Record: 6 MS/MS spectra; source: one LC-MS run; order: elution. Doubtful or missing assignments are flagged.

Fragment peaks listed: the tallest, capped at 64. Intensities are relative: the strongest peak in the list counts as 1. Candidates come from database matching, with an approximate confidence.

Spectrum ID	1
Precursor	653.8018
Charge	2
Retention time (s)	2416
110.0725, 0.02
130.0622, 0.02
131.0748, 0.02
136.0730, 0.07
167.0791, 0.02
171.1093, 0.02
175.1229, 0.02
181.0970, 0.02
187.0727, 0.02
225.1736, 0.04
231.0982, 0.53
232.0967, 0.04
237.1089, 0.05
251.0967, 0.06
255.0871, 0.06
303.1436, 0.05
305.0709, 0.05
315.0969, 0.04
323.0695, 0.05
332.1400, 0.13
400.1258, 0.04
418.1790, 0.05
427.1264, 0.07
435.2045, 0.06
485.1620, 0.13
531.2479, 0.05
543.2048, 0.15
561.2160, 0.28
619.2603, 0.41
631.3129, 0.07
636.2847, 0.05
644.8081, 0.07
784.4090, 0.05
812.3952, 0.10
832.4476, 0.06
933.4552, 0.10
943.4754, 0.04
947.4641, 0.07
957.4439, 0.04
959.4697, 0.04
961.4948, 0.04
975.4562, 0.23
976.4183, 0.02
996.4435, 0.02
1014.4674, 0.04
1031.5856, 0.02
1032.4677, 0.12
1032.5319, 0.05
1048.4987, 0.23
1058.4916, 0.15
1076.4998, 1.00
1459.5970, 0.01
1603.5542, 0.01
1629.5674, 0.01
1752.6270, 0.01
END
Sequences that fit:
  DYRLTYYTPD (prob. 70%)
Explained peaks:
Imm-Y: 136.0730
y2: 231.0982
y3: 332.1400
b3-NH3: 418.1790
b3: 435.2045
b4-NH3: 531.2479
b5-H2O: 631.3129
precursor-H2O++: 644.8081
b6: 812.3952
a7: 947.4641
b7-H2O: 957.4439
b7: 975.4562
b8-H2O: 1058.4916
b8: 1076.4998

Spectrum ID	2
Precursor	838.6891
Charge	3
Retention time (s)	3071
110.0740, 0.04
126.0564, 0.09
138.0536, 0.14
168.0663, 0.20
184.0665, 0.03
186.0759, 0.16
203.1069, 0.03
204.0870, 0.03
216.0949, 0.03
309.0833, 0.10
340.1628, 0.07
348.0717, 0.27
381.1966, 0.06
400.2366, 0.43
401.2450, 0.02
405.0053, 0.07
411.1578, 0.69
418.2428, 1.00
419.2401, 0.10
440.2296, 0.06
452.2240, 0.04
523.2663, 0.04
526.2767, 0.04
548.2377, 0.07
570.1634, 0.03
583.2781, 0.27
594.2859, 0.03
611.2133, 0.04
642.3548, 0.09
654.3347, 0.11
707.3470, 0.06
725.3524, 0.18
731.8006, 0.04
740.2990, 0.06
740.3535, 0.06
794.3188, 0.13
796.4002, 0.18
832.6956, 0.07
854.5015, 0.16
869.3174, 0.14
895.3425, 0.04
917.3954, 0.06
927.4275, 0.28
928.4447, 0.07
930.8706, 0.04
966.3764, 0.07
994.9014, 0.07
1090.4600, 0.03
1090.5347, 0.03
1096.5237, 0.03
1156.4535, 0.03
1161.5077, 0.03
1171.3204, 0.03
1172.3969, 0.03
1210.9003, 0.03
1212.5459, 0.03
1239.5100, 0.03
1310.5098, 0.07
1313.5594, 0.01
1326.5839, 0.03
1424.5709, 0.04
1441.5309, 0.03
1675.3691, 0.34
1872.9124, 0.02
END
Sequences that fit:
  S(ph)KLDSESPDEAANYMAAAGSVHPS (prob. 60%)
  SKLDSES(ph)PDEAANYMAAAGSVHPS (prob. 20%)
  SKLDS(ph)ESPDEAANYMAAAGSVHPS (prob. 10%)
Explained peaks (top candidate):
Imm-H: 110.0740
y3: 340.1628
a3: 381.1966
y6: 583.2781
y8-H2O: 707.3470
y8: 725.3524
b6: 740.2990
b14++: 794.3188
y9: 796.4002
precursor-H2O+++: 832.6956
b16++: 895.3425
b18-H3PO4++: 917.3954
y10: 927.4275
b17++: 930.8706
b18++: 966.3764
b19++: 994.9014
b12-H3PO4: 1212.5459
b12: 1310.5098
b13-H3PO4: 1326.5839
b13: 1424.5709

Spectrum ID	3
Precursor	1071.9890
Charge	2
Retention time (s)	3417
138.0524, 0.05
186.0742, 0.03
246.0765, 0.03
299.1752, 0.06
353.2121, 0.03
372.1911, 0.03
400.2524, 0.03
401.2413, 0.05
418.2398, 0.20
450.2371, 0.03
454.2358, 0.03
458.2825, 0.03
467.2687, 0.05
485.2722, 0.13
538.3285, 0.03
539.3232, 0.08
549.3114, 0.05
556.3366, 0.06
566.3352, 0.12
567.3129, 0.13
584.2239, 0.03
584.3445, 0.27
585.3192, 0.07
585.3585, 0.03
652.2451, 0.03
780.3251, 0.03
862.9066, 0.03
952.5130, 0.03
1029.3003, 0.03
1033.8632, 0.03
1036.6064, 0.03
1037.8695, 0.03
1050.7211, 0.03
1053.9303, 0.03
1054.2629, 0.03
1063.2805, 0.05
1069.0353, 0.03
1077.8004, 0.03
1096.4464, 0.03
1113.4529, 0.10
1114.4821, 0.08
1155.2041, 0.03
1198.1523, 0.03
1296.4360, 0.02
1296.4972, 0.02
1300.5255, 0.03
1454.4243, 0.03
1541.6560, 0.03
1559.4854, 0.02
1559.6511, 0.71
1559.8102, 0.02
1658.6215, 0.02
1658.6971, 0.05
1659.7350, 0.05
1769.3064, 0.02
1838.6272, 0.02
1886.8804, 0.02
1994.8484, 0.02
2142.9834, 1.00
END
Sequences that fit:
  SVANLVPAYDPSMENGPHGTS (prob. 60%)
Explained peaks:
b4: 372.1911
b5-H2O: 467.2687
b5: 485.2722
b6-H2O: 566.3352
b6-NH3: 567.3129
b6: 584.3445
y15++: 780.3251
y11-NH3: 1096.4464
y11: 1113.4529
y15-H2O: 1541.6560
y15: 1559.6511
y16: 1658.6971
precursor: 2142.9834

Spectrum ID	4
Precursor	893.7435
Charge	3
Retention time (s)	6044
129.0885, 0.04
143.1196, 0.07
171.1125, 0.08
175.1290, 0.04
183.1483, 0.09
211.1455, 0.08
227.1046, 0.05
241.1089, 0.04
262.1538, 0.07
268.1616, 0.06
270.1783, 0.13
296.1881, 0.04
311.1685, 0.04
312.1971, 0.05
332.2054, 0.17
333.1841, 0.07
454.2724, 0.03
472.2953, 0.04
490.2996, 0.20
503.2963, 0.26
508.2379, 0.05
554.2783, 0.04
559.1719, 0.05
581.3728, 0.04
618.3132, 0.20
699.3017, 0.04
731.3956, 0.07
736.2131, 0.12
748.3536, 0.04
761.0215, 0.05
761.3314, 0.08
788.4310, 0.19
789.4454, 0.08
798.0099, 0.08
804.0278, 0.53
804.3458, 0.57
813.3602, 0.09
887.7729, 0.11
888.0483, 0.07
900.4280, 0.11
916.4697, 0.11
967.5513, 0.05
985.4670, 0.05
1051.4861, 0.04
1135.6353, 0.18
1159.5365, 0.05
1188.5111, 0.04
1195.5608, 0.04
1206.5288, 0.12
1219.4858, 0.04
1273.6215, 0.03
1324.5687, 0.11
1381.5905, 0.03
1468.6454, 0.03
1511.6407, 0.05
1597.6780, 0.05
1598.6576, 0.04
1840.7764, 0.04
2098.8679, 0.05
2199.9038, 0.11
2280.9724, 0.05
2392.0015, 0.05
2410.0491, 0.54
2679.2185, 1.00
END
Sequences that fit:
  GLVPLTGSNNESWC(gsh)QGLDGLASR (prob. 85%)
Backbone bonds with an ion: 14 of 22; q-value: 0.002; Order not fixed by the main ion series: G1-L2, P4-L5, G7-N9, N10-E11, S12-W13, G19-L20, S22-R23
Explained peaks:
a2: 143.1196
b2: 171.1125
y2: 262.1538
b3: 270.1783
y3: 333.1841
y5: 503.2963
b6: 581.3728
y6: 618.3132
y7: 731.3956
y8: 788.4310
y9: 916.4697
y10: 1324.5687
y12: 1597.6780
y14: 1840.7764
y17: 2098.8679
y18: 2199.9038
y20-H2O: 2392.0015
y20: 2410.0491
precursor: 2679.2185

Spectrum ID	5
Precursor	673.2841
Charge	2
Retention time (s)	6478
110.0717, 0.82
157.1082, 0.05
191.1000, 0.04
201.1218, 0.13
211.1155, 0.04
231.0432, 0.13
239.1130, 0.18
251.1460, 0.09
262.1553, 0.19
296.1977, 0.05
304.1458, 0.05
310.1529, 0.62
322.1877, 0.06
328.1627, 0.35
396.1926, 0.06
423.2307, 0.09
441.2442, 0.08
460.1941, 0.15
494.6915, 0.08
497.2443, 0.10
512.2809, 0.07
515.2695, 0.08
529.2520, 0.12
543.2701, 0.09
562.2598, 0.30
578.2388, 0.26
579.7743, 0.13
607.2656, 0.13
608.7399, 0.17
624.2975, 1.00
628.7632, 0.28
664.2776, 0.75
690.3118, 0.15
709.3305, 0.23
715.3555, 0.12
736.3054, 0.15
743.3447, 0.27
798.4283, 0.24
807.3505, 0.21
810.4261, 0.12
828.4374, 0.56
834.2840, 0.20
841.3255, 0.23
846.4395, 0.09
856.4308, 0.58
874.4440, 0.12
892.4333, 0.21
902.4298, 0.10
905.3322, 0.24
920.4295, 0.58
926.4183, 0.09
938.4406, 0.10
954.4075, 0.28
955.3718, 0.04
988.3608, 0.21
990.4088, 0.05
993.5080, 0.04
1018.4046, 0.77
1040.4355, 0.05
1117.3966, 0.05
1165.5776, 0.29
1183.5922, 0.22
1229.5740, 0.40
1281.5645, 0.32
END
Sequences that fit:
  RM(ox)S(ph)SFEALHTA (prob. 55%)
  RM(ox)SS(ph)FEALHTA (prob. 45%)
Explained peaks (top candidate):
Imm-H: 110.0717
y2: 191.1000
internal-HT: 239.1130
b2: 304.1458
y3-H2O: 310.1529
internal-ALH: 322.1877
y3: 328.1627
y4-H2O: 423.2307
y4: 441.2442
b4-H3PO4: 460.1941
y5: 512.2809
b9-H3PO4++: 529.2520
b9++: 578.2388
b10-H3PO4++: 579.7743
b5-H3PO4: 607.2656
precursor-H3PO4++: 624.2975
b10++: 628.7632
precursor-H2O++: 664.2776
b6-H3PO4: 736.3054
b7-H3PO4: 807.3505
b6: 834.2840
b7-CH4SO: 841.3255
b7: 905.3322
b8-H3PO4: 920.4295
b8-CH4SO: 954.4075
a8: 990.4088
b8: 1018.4046

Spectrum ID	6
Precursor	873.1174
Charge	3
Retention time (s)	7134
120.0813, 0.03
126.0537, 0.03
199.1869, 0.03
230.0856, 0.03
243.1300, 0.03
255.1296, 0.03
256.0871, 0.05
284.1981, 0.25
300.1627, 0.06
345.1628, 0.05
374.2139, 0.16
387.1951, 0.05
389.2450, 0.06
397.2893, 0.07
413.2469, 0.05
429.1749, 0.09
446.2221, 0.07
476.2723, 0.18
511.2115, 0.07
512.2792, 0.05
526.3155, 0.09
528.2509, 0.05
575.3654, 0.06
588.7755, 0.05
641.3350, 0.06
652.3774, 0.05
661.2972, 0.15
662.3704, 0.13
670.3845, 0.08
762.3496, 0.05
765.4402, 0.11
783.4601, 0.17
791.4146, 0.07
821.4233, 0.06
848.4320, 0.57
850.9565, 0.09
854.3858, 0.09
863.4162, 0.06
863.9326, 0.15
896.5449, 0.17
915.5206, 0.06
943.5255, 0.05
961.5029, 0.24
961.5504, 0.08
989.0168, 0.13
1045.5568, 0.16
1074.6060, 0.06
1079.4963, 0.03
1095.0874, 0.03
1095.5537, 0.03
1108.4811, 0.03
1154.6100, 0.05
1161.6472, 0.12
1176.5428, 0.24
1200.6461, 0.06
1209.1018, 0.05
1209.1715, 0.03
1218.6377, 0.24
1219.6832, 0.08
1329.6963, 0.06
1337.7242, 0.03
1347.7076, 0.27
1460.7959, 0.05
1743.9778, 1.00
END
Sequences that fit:
  AENNVLFEGILLKPSMVTPGAEC(cam)K (prob. 90%)
Backbone bonds with an ion: 9 of 23; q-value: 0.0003; Order not fixed by the main ion series: A1-N4, F7-E8, G9-L11, L12-K13, S15-V17, P19-K24
Explained peaks:
Imm-F: 120.0813
b4: 429.1749
b5-NH3: 511.2115
b5: 528.2509
y11++: 588.7755
b6: 641.3350
y6: 661.2972
y7: 762.3496
y16++: 850.9565
y18++: 989.0168
y19++: 1045.5568
y10: 1079.4963
y20++: 1095.0874
y11: 1176.5428
b11: 1200.6461

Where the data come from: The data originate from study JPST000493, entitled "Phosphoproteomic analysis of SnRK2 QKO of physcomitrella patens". Sample conditions: organism: Physcomitrella patens. Proteolytic enzyme: trypsin. Data acquired on TripleTOF 5600.